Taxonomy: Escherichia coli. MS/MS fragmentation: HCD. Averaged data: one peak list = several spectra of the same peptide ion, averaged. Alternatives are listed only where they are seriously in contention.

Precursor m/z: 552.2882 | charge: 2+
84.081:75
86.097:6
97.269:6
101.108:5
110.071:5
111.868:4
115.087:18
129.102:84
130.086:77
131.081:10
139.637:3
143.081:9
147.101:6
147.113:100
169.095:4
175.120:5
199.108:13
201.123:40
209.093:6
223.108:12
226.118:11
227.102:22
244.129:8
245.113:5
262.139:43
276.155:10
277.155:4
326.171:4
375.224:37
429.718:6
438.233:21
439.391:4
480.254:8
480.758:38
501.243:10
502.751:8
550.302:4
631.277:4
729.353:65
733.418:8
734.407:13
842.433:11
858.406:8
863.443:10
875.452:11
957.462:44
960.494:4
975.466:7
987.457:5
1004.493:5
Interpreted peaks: 84.08 = imm K-NH3; 86.10 = imm L/I; 101.11 = imm K; 129.10 = y1-H2O; 130.09 = y1-NH3; 147.11 = y1; 201.12 = a2; 244.13 = y2-H2O; 245.11 = y2-NH3; 262.14 = y2; 375.22 = y3; 429.72 = y7-NH3++; 438.23 = y7++; 501.24 = int QRTD; 502.75 = y8++; 729.35 = b6; 842.43 = b7; 875.45 = y7; 957.46 = b8; 987.46 = y8-NH3; 1004.49 = y8
Candidate peptides: {"VEQRTDLDK": "99%"}
Modifications: none; Chemical formula: C45H78N14O18; Calculated monoisotopic mass: 1102.5619 Da; Explained intensity: 72%; Bond coverage: 5 of 8; Source protein: DNA-directed RNA polymerase subunit alpha (rpoA, P0A7Z4); Protein positions: 192-200; Organism: Escherichia coli